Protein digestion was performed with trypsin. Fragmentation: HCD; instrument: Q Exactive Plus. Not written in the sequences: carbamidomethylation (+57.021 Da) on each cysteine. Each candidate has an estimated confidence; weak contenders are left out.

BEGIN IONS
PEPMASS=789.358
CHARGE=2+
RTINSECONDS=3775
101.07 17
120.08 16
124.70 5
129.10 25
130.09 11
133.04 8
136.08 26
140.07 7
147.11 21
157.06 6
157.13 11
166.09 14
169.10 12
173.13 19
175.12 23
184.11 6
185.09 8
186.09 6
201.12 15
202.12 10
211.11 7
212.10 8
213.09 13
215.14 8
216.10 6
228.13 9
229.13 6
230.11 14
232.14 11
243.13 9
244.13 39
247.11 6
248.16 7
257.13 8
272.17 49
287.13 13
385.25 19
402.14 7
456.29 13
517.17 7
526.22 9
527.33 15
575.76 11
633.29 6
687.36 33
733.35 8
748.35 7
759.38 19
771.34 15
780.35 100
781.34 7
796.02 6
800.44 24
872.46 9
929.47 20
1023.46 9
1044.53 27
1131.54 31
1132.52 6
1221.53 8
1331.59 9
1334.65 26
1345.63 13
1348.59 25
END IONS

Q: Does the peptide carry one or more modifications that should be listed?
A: Nope.

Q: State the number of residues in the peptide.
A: Number of residues: 14.

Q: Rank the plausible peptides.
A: QTGCSDELCAALPR (99%)

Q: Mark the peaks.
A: a1 at 101.07 | imm C(cam) at 133.04 | y1 at 175.12 | a2 at 202.12 | b2-H2O at 212.10 | b2-NH3 at 213.09 | internal EL-CO at 215.14 | b2 at 230.11 | internal EL at 243.13 | y2 at 272.17 | b3 at 287.13 | y3 at 385.25 | y4 at 456.29 | b5-NH3 at 517.17 | y5 at 527.33 | y6 at 687.36 | prec-H2O^2 at 780.35 | y7 at 800.44 | y8 at 929.47 | y10 at 1131.54 | y12 at 1348.59

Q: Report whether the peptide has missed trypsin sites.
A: No site was missed.

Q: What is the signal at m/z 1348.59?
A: m/z 1348.59 = y12; the last 12 residues (GCSDELCAALPR), charge 1+.

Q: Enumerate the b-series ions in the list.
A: b2 and b3.